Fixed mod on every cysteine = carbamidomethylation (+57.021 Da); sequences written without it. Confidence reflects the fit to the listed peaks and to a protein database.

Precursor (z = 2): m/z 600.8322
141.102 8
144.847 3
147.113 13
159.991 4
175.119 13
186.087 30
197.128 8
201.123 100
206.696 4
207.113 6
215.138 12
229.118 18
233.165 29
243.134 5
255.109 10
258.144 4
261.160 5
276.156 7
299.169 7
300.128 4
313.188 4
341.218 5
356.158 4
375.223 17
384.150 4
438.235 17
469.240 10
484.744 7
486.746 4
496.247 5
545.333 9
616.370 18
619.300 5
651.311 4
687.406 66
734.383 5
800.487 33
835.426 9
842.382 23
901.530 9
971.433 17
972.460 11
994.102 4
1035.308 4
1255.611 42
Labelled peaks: [(147.113, "y1+ +K"), (276.156, "y2+ +E"), (375.223, "y3+ +V"), (545.333, "y5+ +GI"), (616.370, "y6+ +A"), (687.406, "y7+ +A"), (800.487, "y8+ +I"), (901.530, "y9+ +T"), (186.087, "b3+ +AGG"), (300.128, "b4+ +N"), (258.144, "y2-H2O+"), (384.150, "b5-NH3+"), (496.247, "b6-H2O+"), (313.188, "internal IAAG"), (341.218, "internal AGIV")]
Ranked matches:
#1 AGGNTIAAGIVEK	99%
Calculated mass: 1199.6510 Da
Precursor mass error: -1.0 ppm
Cleavages seen: 9 of 12
Residues whose order the peaks leave open: A1-G3, G9-I10

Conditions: Origin (species): Caenorhabditis elegans. Conditions of this sample: material: whole worm lysate, RNA bait pulldown; time: gravid adult; medium: NGM plates with E. coli HB101. Proteolytic enzyme: trypsin. The instrument used was Q Exactive. Where isotope peaks gave a fragment's charge, it was converted to its singly charged m/z.